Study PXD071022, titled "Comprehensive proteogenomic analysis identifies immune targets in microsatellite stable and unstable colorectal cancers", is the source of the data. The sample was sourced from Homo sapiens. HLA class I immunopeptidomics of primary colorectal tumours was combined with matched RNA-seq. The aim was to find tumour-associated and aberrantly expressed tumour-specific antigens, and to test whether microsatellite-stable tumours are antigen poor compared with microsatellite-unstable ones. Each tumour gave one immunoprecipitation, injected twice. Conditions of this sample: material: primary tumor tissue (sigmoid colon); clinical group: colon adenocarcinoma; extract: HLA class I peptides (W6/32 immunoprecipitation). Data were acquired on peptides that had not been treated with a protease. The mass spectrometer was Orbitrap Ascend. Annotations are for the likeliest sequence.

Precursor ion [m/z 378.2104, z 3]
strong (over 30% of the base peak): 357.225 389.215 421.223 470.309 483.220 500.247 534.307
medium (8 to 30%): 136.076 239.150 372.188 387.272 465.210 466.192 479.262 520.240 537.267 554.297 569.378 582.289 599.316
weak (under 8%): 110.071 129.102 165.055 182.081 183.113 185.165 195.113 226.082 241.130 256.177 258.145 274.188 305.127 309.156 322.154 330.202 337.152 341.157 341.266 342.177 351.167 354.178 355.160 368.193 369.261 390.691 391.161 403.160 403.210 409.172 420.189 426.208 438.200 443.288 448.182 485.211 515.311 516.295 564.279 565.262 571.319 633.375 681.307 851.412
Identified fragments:
- 322.154: y2 +RM[+15.9949]
- 421.223: y3 +V
- 534.307: y4 +I
- 633.375: y5 +V
- 258.145: b2 +KE
- 372.188: b3 +N
- 500.247: b4 +Q
- 599.316: b5 +V
- 305.127: y2-17
- 357.225: y3-64
- 403.210: y3-18
- 470.309: y4-64
- 516.295: y4-18
- 569.378: y5-64
- 354.178: b3-18
- 355.160: b3-17
- 483.220: b4-17
- 582.289: b5-17
- 571.319: a5
- 342.177: NQV internal
- 369.261: IVR internal
Assignment: KENQVIVRM[+15.9949]
Chance of being right: 99%
Formula: C47H85N15O15S
Calculated mass: 1131.6070 Da
Share of listed intensity explained: 59%
Bonds covered: 6 of 8
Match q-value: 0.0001
Measured neutral mass: 1131.609 Da